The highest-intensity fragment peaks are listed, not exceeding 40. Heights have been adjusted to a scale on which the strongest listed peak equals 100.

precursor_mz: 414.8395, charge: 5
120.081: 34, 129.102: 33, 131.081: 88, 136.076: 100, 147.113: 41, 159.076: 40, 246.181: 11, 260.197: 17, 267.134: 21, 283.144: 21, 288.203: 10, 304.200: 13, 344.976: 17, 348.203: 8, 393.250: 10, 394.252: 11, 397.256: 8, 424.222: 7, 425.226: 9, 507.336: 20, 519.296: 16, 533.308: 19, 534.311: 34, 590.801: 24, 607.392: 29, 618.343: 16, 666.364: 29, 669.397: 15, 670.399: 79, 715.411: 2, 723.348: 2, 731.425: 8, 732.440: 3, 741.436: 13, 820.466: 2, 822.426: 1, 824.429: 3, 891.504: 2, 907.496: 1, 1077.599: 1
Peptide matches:
  SGESVKVHQLDVAIPLHLK (90%)
Elemental formula: C93H156N26O27
Calculated monoisotopic mass: 2069.1633 Da
Mass error: -1.1 ppm
Cleavages seen: 6 of 18
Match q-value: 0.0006
Protein's organism: Homo sapiens
Precursor neutral mass: 2069.161 Da
Stretches of unproven order: S1-H8, Q9-D11, V12-I14, P15-L16
Explained peaks:
ion	m/z
y1	147.113
y2	260.197
y3	397.256
y5	607.392
y5²⁺	304.200
b8	824.429
b11²⁺	590.801
y1-H2O	129.102

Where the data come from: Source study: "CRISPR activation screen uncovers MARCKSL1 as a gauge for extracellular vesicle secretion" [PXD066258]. Sampled organism(s): Homo sapiens. Digestion: trypsin. Fragmentation was done with HCD.